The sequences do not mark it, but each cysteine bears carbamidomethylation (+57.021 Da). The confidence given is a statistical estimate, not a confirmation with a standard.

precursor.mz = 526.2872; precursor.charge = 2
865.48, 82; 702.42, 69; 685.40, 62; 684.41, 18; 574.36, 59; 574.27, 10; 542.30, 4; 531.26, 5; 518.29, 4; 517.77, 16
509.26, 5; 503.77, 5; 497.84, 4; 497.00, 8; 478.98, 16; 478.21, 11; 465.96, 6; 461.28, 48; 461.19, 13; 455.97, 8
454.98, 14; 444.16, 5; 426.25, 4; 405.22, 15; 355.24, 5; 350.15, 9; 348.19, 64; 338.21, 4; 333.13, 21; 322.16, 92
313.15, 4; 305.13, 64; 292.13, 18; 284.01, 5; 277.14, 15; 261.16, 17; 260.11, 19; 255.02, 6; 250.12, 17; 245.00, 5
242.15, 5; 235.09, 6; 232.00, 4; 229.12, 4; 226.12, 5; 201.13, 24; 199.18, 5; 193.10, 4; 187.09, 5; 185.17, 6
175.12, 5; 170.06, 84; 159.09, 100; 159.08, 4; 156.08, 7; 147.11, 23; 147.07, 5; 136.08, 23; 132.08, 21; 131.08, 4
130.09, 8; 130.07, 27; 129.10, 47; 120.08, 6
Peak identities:
147.11 y1 +K
261.16 y2 +N
348.19 y3 +S
461.28 y4 +L
574.36 y5 +L
702.42 y6 +Q
865.48 y7 +Y
350.15 b2 +WY
478.21 b3 +Q
129.10 y1-H2O
130.09 y1-NH3
684.41 y6-H2O
685.40 y6-NH3
461.19 b3-NH3
574.27 b4-NH3
322.16 a2
517.77 parent-NH3++
201.13 int. LS
242.15 int. QL
292.13 int. YQ
355.24 int. QLL
405.22 int. YQL
136.08 Imm-Y
159.09 Imm-W
Proposed sequence: WYQLLSNK (confidence 0.99)
Monoisotopic mass: 1050.5498 Da; Mass error: +9.5 ppm; Share of listed intensity explained: 65%; From protein: Centrosomal protein of 120 kDa (CEP120, Q8N960); Species: Homo sapiens; Neutral mass: 1050.560 Da

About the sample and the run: Species sampled: Homo sapiens. Enzyme: trypsin. MS2 fragmentation method: HCD.